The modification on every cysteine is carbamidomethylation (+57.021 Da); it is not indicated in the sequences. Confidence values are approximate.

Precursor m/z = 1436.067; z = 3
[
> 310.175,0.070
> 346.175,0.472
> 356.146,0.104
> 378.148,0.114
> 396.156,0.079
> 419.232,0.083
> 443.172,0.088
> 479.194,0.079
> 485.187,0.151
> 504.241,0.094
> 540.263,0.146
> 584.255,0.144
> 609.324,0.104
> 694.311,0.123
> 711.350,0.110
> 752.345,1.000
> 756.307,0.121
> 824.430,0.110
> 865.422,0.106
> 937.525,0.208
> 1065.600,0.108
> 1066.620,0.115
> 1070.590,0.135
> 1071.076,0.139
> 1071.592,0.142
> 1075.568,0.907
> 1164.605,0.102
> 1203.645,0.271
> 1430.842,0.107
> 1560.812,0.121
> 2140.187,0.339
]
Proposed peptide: VTYMTAQGDPEEEVIGTVM(+15.99)VPGSQNNLLLKPLLPDTEYK
Reliability: 0.35
Close rivals: VTYM(+15.99)TAQGDPEEEVIGTVMVPGSQNNLLLKPLLPDTEYK (confidence 0.20)
The site of the modification is ambiguous.
Identified fragments, taking the likeliest candidate: 310.175: y(2)+, 540.263: y(4)+, 752.345: y(6)+, 865.422: y(7)+, 1075.568: y(9)+, 1203.645: y(10)+, 2140.187: y(19)+, 1070.590: y(19)++, 346.175: b(3)-H2O+, 356.146: int PEE, 378.148: int TYM-H2O, 396.156: int TYM, 485.187: int PEEE, 584.255: int PEEEV

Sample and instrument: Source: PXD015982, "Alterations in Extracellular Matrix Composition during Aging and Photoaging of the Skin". Sample source (organism): Homo sapiens. The sample: material: skin, inner arm (sun-protected); extract: cellular fraction (NaCl/CHAPS). The protease here was trypsin. Instrument of acquisition: LTQ Orbitrap Velos.